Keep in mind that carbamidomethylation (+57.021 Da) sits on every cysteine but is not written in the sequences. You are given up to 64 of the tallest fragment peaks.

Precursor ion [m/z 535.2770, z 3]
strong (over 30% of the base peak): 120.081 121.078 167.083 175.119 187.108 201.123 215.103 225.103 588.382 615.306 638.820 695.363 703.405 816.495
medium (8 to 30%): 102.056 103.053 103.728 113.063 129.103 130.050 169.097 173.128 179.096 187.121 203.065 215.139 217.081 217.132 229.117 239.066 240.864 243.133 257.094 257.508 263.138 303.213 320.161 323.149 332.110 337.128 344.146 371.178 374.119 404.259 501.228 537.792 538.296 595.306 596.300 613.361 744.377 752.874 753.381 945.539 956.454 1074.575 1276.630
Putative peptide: VDLSDEELDALTKR
Chance of being right: 99%
Next best: -
Mods: none
Molecular formula: C67H114N18O27
Theoretical neutral mass: 1602.8101 Da
Precursor mass error: -0.6 ppm
Share of listed intensity explained: 40%
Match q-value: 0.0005
Protein: Malate dehydrogenase (LOC112290003, A0A2K1JPZ2)
Protein positions: 222-235
Protein's organism: Physcomitrium patens
Neutral mass: 1602.809 Da
Order taken from the database: A10-L11
Assigned peaks: 102.056: immonium E; 175.119: y1; 187.108: a2; 215.103: b2; 303.213: y2; 332.110: int SDE; 374.119: int DEE; 404.259: y3; 537.792: y9^2; 538.296: y9^2 M+1; 588.382: y5; 595.306: y10^2; 638.820: y11^2; 695.363: y12^2; 703.405: y6; 752.874: y13^2; 753.381: y13^2 M+1; 816.495: y7; 945.539: y8; 1074.575: y9; 1276.630: y11

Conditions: In terms of species, the sample is from Physcomitrium patens. Experimental condition: material: protonema; treatment: high light; time: 1 h; mixed genotypes: wild type background (plastid roGFP2 sensor line) and gr1 knockout. Proteins were subjected to digestion with trypsin. Setup: Q Exactive, HCD.